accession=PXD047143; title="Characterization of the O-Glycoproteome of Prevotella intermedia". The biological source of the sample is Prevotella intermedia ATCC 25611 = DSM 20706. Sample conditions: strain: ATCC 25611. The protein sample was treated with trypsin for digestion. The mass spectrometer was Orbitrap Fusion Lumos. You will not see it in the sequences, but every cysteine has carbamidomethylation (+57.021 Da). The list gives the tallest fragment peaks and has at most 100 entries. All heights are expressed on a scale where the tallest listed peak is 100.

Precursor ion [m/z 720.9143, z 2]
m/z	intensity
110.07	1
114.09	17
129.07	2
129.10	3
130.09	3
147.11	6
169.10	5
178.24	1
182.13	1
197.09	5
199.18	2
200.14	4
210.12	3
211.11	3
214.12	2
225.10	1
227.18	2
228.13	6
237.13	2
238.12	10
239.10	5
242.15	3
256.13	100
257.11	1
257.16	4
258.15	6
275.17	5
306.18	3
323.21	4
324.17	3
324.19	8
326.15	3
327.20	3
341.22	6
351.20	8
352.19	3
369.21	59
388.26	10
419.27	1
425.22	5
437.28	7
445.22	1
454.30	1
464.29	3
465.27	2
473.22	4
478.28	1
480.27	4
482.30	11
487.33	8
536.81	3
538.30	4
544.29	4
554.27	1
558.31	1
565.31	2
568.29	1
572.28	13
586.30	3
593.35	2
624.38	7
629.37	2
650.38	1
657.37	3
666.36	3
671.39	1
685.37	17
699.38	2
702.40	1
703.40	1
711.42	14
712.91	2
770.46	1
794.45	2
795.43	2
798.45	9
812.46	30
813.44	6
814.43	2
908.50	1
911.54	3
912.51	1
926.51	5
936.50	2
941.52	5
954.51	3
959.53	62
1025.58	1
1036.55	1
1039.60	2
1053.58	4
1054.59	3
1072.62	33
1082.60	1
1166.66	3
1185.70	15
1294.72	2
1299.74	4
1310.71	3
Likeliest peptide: [Acetyl]-VNLLFTSHVLQK 0.35
Ion assignments: 256.13 is b2; 959.53 is y8; 369.21 is b3; 1072.62 is y9; 812.46 is y7; 114.09 is a1; 1185.70 is y10; 711.42 is y6; 482.30 is b4; 238.12 is b2-H2O; 388.26 is y3; 351.20 is b3-H2O; 487.33 is y4; 624.38 is y5; 341.22 is a3; 228.13 is a2; 147.11 is y1; 258.15 is y2-NH3; 239.10 is b2-NH3; 941.52 is y8-H2O; 275.17 is y2; 425.22 is internal TSHV; 926.51 is a8; 1053.58 is b9; 473.22 is internal FTSH; 257.16 is y2-H2O; 1299.74 is y11; 480.27 is y8++; 1166.66 is b10; 536.81 is y9++; 130.09 is y1-NH3; 954.51 is b8; 352.19 is b3-NH3; 464.29 is b4-H2O; 324.17 is internal SHV; 129.10 is y1-H2O; 326.15 is internal TSH; 242.15 is internal LQ; 593.35 is y10++; 936.50 is b8-H2O; 465.27 is b4-NH3; 794.45 is y7-H2O; 629.37 is b5; 199.18 is internal LL-CO; 227.18 is internal LL; 1294.72 is b11; 237.13 is internal HV; 478.28 is internal HVLQ; 650.38 is y11++; 1036.55 is b9-NH3; 1025.58 is a9; 454.30 is a4; 110.07 is Imm-H; 225.10 is internal SH